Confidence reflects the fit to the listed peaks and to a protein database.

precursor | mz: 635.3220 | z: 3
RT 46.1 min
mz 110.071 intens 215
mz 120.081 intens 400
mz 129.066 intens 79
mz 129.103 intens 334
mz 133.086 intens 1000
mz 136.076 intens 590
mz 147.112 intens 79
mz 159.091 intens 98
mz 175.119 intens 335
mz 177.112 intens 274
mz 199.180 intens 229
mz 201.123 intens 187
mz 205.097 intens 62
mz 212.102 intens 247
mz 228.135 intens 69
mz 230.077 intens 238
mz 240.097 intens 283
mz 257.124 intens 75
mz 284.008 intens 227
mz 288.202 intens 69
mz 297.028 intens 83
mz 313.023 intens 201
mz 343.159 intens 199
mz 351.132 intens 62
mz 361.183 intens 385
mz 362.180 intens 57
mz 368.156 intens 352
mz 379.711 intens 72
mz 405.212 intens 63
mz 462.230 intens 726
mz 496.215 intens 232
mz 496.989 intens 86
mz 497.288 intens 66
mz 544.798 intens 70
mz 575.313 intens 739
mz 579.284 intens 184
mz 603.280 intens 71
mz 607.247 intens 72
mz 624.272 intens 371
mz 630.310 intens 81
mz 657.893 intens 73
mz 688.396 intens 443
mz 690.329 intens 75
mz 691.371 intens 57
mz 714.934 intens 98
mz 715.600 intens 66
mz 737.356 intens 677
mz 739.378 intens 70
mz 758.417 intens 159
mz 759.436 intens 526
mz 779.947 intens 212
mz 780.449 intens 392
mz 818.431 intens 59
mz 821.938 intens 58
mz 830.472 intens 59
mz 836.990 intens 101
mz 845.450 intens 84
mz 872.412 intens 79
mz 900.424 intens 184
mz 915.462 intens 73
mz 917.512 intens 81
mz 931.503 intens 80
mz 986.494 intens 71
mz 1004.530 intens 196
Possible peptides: {"(pyro)-QQQQQLYSSAALLTGER": "99%"}
Modified residues: cyclisation to pyroglutamate on the N-terminus
Elemental formula: C81H130N24O29
Calculated monoisotopic mass: 1902.9436 Da
Precursor mass error: +0.3 ppm
Backbone bonds with an ion: 14 of 16
Species: Homo sapiens
Residues the ladder does not order: Q1-Q2, G15-E16
Peak identities:
136.08 imm. Y
175.12 y1
212.10 a2
240.10 b2
257.12 internal-QQ
351.13 b3-NH3
361.18 y3
368.16 b3
405.21 internal-QLY
462.23 y4
496.22 b4
575.31 y5
607.25 b5-NH3
624.27 b5
688.40 y6
737.36 b6
759.44 y7
830.47 y8
900.42 b7
917.51 y9
1004.53 y10

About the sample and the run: This one is from Homo sapiens. Fragmentation mode: HCD.